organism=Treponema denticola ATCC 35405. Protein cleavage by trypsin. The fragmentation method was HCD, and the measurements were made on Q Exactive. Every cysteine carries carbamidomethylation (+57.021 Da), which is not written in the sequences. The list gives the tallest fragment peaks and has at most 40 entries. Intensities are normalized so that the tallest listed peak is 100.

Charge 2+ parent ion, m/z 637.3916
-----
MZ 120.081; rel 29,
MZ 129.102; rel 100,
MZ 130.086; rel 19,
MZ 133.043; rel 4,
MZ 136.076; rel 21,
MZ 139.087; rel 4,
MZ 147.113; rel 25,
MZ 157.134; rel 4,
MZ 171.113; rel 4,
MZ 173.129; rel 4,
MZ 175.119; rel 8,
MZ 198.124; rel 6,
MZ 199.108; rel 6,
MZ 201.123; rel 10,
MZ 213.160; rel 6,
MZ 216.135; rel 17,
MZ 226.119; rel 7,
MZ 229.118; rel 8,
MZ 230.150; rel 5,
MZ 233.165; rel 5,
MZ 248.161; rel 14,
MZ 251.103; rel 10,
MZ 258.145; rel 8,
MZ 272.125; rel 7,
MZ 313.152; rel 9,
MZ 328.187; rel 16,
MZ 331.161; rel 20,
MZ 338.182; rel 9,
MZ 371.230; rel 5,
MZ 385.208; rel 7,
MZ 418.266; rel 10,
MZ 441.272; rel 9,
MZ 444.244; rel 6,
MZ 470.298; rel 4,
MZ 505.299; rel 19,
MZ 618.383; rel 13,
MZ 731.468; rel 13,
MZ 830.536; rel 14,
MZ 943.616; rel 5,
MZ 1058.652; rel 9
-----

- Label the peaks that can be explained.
  147.113: y(1)+, 248.161: y(2)+, 418.266: y(4)+, 505.299: y(5)+, 618.383: y(6)+, 731.468: y(7)+, 830.536: y(8)+, 943.616: y(9)+, 1058.652: y(10)+, 216.135: b(2)+, 331.161: b(3)+, 444.244: b(4)+, 129.102: y(1)-H2O+, 130.086: y(1)-NH3+, 230.150: y(2)-H2O+, 198.124: b(2)-H2O+, 199.108: b(2)-NH3+, 313.152: b(3)-H2O+, 171.113: internal GL, 173.129: internal IS-CO, 201.123: internal IS, 213.160: internal IV, 229.118: internal DI, 258.145: internal ISG, 328.187: internal DIV, 371.230: internal LISG, 441.272: internal DIVL

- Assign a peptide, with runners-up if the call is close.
  SKDIVLISGLTK
Certainty: confident, 99%
Other contenders: n/a

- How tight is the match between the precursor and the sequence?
  The m/z should be 637.3899 in theory, so the error is +2.6 ppm.

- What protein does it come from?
  Lipoprotein-releasing system ATP-binding protein LolD (lolD, Q73L25), residues 2 to 13.

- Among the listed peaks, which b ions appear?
  b2, b3 and b4.

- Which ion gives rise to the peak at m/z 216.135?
  For m/z 216.135, the assignment is b(2)+: the first 2 residues (SK), charge 1+.